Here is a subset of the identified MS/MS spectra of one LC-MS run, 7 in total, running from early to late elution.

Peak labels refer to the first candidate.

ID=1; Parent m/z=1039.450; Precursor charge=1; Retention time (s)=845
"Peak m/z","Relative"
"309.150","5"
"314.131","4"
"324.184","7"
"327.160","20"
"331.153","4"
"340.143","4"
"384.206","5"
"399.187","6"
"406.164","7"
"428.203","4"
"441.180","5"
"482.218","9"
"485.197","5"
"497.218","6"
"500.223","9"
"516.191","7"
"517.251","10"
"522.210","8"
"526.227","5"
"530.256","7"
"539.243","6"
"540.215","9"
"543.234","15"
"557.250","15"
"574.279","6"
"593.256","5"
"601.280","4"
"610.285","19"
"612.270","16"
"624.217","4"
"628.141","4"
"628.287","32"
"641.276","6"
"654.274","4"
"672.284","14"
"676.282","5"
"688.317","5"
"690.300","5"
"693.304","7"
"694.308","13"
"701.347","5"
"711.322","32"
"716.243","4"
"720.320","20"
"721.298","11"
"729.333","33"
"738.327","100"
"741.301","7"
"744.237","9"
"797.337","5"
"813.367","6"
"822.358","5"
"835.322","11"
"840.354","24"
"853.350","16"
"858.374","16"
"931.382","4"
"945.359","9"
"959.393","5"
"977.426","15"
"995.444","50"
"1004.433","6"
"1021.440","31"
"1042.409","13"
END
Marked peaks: 540.215 is y4+ | 641.276 is y5+ +T | 738.327 is y6+ +P | 853.350 is y7+ +D | 399.187 is b4+ | 500.223 is b5+ +T | 628.287 is b6+ +Q | 729.333 is b7+ +T | 858.374 is b8+ +E | 522.210 is y4-H2O+ | 720.320 is y6-H2O+ | 721.298 is y6-NH3+ | 835.322 is y7-H2O+ | 482.218 is b5-H2O+ | 610.285 is b6-H2O+ | 711.322 is b7-H2O+ | 840.354 is b8-H2O+ | 701.347 is a7+ | 1021.440 is parent-H2O+ | 309.150 is int. PTQ-H2O | 314.131 is int. DPT | 327.160 is int. PTQ | 331.153 is int. TQT | 428.203 is int. PTQT | 557.250 is int. PTQTE
Shortlist:
#1 SVDPTQTEY (0.99)
Theoretical neutral mass: 1038.4506 Da | Cleavages seen: 7 of 8 | Protein match: Cold shock domain-containing protein E1 (CSDE1, O75534)

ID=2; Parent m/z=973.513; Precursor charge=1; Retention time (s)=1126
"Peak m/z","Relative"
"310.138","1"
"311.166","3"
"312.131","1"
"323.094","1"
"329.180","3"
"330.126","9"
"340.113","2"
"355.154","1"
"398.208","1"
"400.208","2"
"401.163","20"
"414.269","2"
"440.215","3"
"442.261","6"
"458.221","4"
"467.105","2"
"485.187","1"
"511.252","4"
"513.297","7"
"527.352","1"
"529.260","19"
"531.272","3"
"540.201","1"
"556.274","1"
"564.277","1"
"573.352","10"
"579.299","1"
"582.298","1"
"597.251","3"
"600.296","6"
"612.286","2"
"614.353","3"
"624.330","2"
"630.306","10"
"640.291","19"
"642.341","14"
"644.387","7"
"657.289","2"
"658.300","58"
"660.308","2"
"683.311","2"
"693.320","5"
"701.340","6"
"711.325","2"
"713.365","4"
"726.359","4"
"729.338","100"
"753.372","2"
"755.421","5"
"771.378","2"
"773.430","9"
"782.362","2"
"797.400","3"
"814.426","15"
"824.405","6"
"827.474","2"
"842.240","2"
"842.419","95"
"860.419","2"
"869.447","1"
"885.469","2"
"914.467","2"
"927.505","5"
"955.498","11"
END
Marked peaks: 573.352 is y5+ | 644.387 is y6+ +A | 773.430 is y7+ +E | 330.126 is b3+ +AEE | 401.163 is b4+ +A | 529.260 is b5+ +K | 658.300 is b6+ +E | 729.338 is b7+ +A | 842.419 is b8+ +L | 755.421 is y7-H2O+ | 885.469 is y8-NH3+ | 511.252 is b5-H2O+ | 640.291 is b6-H2O+ | 711.325 is b7-H2O+ | 824.405 is b8-H2O+ | 630.306 is a6+ | 701.340 is a7+ | 814.426 is a8+ | 955.498 is parent-H2O+ | 311.166 is int. EAK-H2O | 329.180 is int. EAK | 442.261 is int. KEAL | 458.221 is int. EEAK
Shortlist:
#1 AEEAKEALL (0.99)
Theoretical neutral mass: 972.5128 Da | Cleavages seen: 7 of 8 | Protein match: Moesin (MSN, P26038)

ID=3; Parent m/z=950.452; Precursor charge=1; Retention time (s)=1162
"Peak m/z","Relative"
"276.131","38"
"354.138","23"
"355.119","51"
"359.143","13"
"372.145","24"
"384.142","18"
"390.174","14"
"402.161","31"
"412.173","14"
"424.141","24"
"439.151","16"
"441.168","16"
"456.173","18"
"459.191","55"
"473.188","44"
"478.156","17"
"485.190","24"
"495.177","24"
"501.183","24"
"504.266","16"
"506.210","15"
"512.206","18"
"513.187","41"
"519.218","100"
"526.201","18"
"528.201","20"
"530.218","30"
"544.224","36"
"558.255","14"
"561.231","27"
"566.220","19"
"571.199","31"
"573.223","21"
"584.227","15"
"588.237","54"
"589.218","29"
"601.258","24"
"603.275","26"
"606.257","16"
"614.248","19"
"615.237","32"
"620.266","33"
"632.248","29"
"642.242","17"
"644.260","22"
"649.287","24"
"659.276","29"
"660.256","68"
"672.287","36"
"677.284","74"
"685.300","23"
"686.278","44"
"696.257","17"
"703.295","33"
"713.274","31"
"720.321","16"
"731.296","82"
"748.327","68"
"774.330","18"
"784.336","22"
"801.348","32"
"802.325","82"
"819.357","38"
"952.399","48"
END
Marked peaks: 276.131 is b2+ +FQ | 390.174 is b3+ +N | 519.218 is b4+ +E | 606.257 is b5+ +S | 677.284 is b6+ +A | 748.327 is b7+ +A | 819.357 is b8+ +A | 588.237 is b5-H2O+ | 589.218 is b5-NH3+ | 659.276 is b6-H2O+ | 660.256 is b6-NH3+ | 731.296 is b7-NH3+ | 801.348 is b8-H2O+ | 802.325 is b8-NH3+ | 649.287 is a6+ | 720.321 is a7+ | 354.138 is int. QNE-H2O | 372.145 is int. QNE | 402.161 is int. NESA
Shortlist:
#1 FQNESAAAL (0.98)
Theoretical neutral mass: 949.4505 Da | Cleavages seen: 7 of 8 | Protein match: Importin-9 (IPO9, Q96P70)

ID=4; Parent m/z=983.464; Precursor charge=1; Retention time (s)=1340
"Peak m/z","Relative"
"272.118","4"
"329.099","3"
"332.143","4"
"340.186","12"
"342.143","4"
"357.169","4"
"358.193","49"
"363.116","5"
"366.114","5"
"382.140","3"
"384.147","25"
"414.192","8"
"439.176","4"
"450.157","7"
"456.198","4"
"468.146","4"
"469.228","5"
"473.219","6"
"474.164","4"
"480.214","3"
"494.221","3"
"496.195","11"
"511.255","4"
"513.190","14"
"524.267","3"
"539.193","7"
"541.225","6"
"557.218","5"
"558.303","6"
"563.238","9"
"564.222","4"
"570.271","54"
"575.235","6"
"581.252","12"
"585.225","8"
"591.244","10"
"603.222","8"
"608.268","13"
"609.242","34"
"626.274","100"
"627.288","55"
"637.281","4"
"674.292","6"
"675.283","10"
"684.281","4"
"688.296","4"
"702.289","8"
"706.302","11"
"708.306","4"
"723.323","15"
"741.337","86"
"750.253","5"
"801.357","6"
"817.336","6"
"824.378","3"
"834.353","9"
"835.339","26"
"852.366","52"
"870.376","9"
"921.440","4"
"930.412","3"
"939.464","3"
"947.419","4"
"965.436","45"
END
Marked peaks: 358.193 is y3+ +PEL | 473.219 is y4+ +D | 570.271 is y5+ +P | 627.288 is y6+ +G | 741.337 is y7+ +N | 870.376 is y8+ +E | 357.169 is b3+ +LEN | 414.192 is b4+ +G | 511.255 is b5+ +P | 626.274 is b6+ +D | 723.323 is b7+ +P | 852.366 is b8+ +E | 340.186 is y3-H2O+ | 494.221 is b5-NH3+ | 608.268 is b6-H2O+ | 609.242 is b6-NH3+ | 706.302 is b7-NH3+ | 834.353 is b8-H2O+ | 835.339 is b8-NH3+ | 824.378 is a8+ | 965.436 is parent-H2O+ | 384.147 is int. NGPD | 439.176 is int. PDPE
Shortlist:
#1 LENGPDPEL (0.99)
Theoretical neutral mass: 982.4607 Da | Cleavages seen: 8 of 8 | Protein match: PDZ domain-containing protein 2 (PDZD2, O15018)

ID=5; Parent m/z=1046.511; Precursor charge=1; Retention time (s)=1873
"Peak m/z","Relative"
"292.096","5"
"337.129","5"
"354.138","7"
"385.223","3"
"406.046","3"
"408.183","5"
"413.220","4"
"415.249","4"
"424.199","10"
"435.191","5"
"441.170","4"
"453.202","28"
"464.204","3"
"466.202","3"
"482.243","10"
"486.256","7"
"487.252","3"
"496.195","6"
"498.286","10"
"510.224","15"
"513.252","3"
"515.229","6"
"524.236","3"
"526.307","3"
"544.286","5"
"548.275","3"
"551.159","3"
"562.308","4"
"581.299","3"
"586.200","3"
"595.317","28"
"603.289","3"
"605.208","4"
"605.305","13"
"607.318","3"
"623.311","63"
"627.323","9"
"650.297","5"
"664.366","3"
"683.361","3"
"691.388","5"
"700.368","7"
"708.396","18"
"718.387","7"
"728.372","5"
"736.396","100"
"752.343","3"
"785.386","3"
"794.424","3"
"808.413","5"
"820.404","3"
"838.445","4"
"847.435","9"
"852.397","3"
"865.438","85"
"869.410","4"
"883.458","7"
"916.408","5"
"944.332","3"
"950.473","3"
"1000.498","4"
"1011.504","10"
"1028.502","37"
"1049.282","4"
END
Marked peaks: 424.199 is y3+ +LEY | 808.413 is y7+ | 354.138 is b3+ +HTD | 453.202 is b4+ +V | 510.224 is b5+ +G | 623.311 is b6+ +L | 736.396 is b7+ +L | 865.438 is b8+ +E | 435.191 is b4-H2O+ | 605.305 is b6-H2O+ | 718.387 is b7-H2O+ | 847.435 is b8-H2O+ | 595.317 is a6+ | 708.396 is a7+ | 1028.502 is parent-H2O+
Shortlist:
#1 HTDVGLLEY (0.99)
Theoretical neutral mass: 1045.5080 Da | Cleavages seen: 7 of 8 | Protein match: Nuclear receptor corepressor 2 (NCOR2, Q9Y618)

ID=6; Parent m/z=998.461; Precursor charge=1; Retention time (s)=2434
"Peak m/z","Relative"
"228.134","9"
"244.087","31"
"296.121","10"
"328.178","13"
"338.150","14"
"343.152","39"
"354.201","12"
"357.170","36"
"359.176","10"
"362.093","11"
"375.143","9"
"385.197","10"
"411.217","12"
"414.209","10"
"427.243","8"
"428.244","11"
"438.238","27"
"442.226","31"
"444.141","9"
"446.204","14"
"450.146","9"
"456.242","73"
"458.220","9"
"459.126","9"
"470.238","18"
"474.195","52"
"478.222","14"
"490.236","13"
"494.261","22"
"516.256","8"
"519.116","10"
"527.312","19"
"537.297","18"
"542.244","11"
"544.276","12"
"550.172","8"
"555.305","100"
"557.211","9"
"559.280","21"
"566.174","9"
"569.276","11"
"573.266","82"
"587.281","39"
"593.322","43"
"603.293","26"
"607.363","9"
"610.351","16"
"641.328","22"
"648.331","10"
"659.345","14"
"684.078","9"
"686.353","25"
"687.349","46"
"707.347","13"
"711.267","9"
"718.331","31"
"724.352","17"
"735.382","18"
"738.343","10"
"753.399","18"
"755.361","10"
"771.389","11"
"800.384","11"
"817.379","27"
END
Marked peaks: 444.141 is y3+ +MMY | 328.178 is b3+ +VLD | 385.197 is b4+ +G | 456.242 is b5+ +A | 555.305 is b6+ +V | 686.353 is b7+ +M | 817.379 is b8+ +M | 438.238 is b5-H2O+ | 537.297 is b6-H2O+ | 428.244 is a5+ | 527.312 is a6+ | 228.134 is int. GAV | 244.087 is int. DGA | 343.152 is int. DGAV | 357.170 is int. LDGA
Shortlist:
#1 VLDGAVMMY (0.99)
Theoretical neutral mass: 997.4613 Da | Cleavages seen: 6 of 8 | Protein match: E3 ubiquitin-protein ligase RNF123 (RNF123, Q5XPI4)

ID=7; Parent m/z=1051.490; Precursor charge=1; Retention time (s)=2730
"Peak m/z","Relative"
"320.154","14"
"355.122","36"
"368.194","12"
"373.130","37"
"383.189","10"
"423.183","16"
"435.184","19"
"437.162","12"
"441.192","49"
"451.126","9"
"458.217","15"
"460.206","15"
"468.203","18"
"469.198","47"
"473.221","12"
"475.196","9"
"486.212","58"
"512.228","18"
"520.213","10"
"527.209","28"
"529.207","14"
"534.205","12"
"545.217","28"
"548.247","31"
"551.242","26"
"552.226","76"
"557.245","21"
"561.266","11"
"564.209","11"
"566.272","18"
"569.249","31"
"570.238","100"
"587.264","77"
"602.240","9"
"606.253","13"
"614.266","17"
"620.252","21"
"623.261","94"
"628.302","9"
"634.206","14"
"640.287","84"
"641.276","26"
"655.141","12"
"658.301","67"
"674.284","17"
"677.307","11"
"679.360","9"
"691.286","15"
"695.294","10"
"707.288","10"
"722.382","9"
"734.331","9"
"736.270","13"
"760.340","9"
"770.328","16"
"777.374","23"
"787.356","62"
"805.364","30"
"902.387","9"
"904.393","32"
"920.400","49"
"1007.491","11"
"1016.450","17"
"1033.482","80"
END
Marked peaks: 566.272 is y5+ | 679.360 is y6+ +I | 373.130 is b3+ +QED | 486.212 is b4+ +I | 587.264 is b5+ +T | 658.301 is b6+ +A | 805.364 is b7+ +F | 920.400 is b8+ +D | 468.203 is b4-H2O+ | 469.198 is b4-NH3+ | 569.249 is b5-H2O+ | 570.238 is b5-NH3+ | 640.287 is b6-H2O+ | 641.276 is b6-NH3+ | 787.356 is b7-H2O+ | 902.387 is b8-H2O+ | 458.217 is a4+ | 777.374 is a7+ | 1033.482 is parent-H2O+ | 320.154 is int. TAF | 435.184 is int. TAFD
Shortlist:
#1 QEDITAFDL (0.99)
Theoretical neutral mass: 1050.4870 Da | Cleavages seen: 6 of 8 | Protein match: Transducin beta-like protein 3 (TBL3, Q12788)

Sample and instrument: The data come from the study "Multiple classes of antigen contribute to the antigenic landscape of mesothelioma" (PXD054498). The analysed material came from Homo sapiens. The study maps the HLA class I immunopeptidome of mesothelioma to find candidate vaccine antigens such as cancer-testis antigens, endogenous retrovirus peptides and modified peptides. This deposit holds four pleural effusion cell samples, one per patient with epithelioid mesothelioma, each analysed once; there is no control group. Sample conditions: material: pleural effusion cells; clinical group: epithelioid malignant pleural mesothelioma; extract: HLA class I peptides (W6/32 immunoprecipitation). No protease was added before measurement. The instrument in this experiment was Bruker Daltonics timsTOF series.